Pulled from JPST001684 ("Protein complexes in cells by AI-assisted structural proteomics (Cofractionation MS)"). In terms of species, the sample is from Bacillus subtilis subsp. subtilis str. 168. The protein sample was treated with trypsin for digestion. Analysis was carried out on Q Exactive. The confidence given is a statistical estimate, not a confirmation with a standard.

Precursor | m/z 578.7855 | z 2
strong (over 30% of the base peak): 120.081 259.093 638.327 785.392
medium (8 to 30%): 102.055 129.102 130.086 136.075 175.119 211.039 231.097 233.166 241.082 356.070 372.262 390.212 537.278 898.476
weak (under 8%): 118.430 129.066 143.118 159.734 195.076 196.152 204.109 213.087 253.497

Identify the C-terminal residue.
Arginine (R)

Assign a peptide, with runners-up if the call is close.
EELFTFTNR
P(correct): 99%

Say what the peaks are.
a1 = 102.055 | imm(F) = 120.081 | y1 = 175.119 | a2 = 231.097 | b2-H2O = 241.082 | b2 = 259.093 | y3 = 390.212 | y4 = 537.278 | y5 = 638.327 | y6 = 785.392 | y7 = 898.476

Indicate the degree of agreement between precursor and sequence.
From the calculated m/z, 578.7853, an error of +0.4 ppm follows.